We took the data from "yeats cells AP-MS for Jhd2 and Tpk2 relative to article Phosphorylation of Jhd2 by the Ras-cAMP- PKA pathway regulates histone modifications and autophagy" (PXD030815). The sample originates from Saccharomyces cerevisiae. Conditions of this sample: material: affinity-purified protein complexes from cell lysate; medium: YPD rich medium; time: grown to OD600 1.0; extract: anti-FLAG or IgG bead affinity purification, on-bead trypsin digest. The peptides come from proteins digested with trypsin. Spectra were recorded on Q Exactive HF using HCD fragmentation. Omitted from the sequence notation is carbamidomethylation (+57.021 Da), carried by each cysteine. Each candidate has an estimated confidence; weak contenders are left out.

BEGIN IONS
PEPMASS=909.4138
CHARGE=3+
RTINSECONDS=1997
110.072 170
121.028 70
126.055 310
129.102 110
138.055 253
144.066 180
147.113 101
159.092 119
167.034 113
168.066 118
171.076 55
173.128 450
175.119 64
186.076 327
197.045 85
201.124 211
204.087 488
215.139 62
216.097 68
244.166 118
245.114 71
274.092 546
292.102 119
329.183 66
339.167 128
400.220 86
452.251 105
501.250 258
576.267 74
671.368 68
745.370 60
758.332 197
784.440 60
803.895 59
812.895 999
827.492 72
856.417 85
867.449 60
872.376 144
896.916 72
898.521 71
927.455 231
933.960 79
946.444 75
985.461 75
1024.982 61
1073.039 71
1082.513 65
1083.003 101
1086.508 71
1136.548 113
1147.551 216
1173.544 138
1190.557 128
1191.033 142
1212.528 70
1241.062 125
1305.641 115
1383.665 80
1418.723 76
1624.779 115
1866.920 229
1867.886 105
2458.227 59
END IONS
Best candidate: LEPSGPISTINPCPPCK with O-linked sugar of composition HexNAc2Hex1NeuAc1 (+859.307 Da); the site is not settled (0.90)
Annotation: y_1-H2O 129.102, ox HexNAc fragment 138.055, ox HexNAc fragment 144.066, y_1 147.113, ox HexNAc-2H2O 168.066, internal-IS-CO 173.128, ox HexNAc-H2O 186.076, internal-IS 201.124, ox HexNAc 204.087, a_2 215.139, ox NeuAc-H2O 274.092, ox NeuAc 292.102, internal-TIN 329.183, internal-PSGP 339.167, internal-PSGPI 452.251, y_4 501.250, y_6 758.332, y_15-H2O++ 803.895, y_15++ 812.895, y_7 872.376, Y0++ 933.960, y_8 985.461, y_9 1086.508, y_10 1173.544, y_12 1383.665, y_15 1624.779, Y0 1866.920